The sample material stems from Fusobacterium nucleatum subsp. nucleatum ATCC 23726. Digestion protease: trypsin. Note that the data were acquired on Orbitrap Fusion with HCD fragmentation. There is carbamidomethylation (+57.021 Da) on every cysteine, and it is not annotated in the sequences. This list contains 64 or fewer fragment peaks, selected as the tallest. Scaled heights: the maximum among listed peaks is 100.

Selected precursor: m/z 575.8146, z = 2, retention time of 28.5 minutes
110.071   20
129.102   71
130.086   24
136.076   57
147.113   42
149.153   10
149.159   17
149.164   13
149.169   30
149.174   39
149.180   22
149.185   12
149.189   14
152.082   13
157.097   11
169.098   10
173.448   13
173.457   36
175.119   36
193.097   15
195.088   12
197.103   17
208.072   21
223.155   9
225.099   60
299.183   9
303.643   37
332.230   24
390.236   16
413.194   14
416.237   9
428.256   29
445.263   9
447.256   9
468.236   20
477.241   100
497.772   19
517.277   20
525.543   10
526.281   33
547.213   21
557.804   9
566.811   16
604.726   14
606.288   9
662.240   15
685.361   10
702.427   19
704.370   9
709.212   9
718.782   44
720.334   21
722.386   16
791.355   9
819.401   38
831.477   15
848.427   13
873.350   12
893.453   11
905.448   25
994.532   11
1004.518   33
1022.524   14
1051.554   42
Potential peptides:
1. VGYEVRDGKK (prob. 0.99)
Theoretical neutral mass: 1149.6142 Da | Precursor error: +0.4 ppm | Intensity explained: 35% | Backbone bonds with an ion: 7 of 9 | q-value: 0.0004 | Organism: Fusobacterium nucleatum | Neutral mass: 1149.615 Da
Fragment annotation:
ion	m/z
a2	129.10
imm. Y	136.08
y1	147.11
y9	1051.55
b7	819.40
y9 2+	526.28
b9	1004.52
y1-NH3	130.09
y3	332.23
y9-H2O 2+	517.28
y6	702.43
y8 2+	497.77
p-H2O 2+	566.81
y7	831.48
b2	157.10
y8	994.53
y7 2+	416.24
b6	704.37
y4	447.26